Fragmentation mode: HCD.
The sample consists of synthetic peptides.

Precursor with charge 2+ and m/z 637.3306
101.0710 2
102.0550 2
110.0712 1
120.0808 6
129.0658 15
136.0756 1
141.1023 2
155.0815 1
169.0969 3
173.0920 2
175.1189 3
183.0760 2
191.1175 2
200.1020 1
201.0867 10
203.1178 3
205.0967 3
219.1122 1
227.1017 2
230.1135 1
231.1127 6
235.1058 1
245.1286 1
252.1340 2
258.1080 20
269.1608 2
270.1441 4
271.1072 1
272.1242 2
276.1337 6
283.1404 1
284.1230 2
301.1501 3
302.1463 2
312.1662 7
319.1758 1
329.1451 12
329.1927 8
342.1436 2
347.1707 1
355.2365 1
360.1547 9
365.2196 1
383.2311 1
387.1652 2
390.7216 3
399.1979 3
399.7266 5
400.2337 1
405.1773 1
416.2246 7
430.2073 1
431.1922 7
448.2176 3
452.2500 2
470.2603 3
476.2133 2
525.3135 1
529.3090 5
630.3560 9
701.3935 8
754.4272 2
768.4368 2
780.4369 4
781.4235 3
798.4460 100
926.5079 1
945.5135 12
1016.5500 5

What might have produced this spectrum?
1. GAEAFPATLSPGR, 0.99

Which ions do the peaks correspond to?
{"a2+": 101.07, "E immonium": 102.06, "F immonium": 120.08, "b2+": 129.07, "PA-CO internal": 141.10, "PG internal": 155.08, "PA internal": 169.10, "AT internal": 173.09, "y1+": 175.12, "AE-H2O internal": 183.08, "AF-CO internal": 191.12, "AE internal": 201.09, "AF internal": 219.11, "a3+": 230.11, "FP internal": 245.13, "PAT-H2O internal": 252.13, "b3+": 258.11, "PAT internal": 270.14, "AEA internal": 272.12, "a4+": 301.15, "y3-NH3+": 312.17, "b4+": 329.15, "y3+": 329.19, "PATL internal": 383.23, "y8-H2O++": 390.72, "y4-NH3+": 399.20, "y8++": 399.73, "y4+": 416.22, "a5+": 448.22, "PATLS internal": 470.26, "b5+": 476.21, "y5+": 529.31, "y6+": 630.36, "y7+": 701.39, "y8-H2O+": 780.44, "y8-NH3+": 781.42, "y8+": 798.45, "y9+": 945.51, "y10+": 1016.55}

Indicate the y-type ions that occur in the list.
y1, y3, y4, y5, y6, y7, y8, y9 and y10.

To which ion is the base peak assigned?
m/z 798.4460 is assigned as y8+, that is, the last 8 residues (PATLSPGR), charge 1+.

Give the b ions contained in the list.
b2, b3, b4 and b5.

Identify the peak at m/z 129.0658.
mz=129.0658; ion=b2+; description=the first 2 residues (GA), charge 1+